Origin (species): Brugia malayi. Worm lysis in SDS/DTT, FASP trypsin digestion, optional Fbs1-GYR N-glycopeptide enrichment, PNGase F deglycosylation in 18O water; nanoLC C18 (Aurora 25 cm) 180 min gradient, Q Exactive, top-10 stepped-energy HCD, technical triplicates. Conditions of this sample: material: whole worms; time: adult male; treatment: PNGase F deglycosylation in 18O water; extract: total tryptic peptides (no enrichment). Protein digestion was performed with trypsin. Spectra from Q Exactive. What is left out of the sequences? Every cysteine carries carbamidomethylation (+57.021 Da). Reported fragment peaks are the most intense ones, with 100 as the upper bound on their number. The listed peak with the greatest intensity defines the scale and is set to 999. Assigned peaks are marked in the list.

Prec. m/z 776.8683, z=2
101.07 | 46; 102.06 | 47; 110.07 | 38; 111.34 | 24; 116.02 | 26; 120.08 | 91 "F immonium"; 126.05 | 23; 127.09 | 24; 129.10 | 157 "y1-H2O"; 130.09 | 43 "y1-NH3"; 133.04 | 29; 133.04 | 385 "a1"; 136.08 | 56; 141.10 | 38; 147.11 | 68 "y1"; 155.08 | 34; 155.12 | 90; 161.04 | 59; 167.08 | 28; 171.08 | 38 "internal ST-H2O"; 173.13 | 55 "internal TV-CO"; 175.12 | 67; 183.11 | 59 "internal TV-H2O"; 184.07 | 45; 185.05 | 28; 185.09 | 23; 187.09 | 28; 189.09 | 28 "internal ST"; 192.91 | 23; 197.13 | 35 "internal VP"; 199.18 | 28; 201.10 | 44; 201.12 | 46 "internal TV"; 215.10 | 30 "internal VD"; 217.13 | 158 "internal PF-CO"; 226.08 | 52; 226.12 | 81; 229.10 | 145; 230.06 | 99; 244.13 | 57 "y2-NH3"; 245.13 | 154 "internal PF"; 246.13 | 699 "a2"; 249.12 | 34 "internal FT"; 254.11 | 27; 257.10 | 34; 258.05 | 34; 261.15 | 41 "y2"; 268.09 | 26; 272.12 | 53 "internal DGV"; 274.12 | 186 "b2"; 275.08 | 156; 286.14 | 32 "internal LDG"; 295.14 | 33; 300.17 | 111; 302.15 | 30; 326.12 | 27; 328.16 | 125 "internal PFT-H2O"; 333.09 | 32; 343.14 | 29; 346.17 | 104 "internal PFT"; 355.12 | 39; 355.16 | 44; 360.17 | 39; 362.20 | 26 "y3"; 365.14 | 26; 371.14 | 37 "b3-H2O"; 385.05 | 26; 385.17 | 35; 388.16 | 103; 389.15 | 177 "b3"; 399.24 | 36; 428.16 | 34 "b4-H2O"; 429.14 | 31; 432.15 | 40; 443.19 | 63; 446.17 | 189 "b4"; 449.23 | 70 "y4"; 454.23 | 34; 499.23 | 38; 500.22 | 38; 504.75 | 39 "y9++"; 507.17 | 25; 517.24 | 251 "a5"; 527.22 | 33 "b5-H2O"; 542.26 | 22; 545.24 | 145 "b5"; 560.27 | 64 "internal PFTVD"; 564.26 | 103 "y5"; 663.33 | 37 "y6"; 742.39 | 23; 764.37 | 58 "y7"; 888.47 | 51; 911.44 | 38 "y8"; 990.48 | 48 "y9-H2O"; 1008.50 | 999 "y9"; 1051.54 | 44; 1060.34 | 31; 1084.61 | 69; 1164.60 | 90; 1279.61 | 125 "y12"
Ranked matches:
#1 CLDGVPFTVDSTNK [99%]
Share of listed intensity explained: 66%; Bonds covered: 12 of 13; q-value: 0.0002; Source protein: BMA-ZYX-1 (Bma-zyx-1, A0A7I4KHH8); Residues: 107-120; Protein's organism: Brugia malayi; Order not shown by the fragments: C1-L2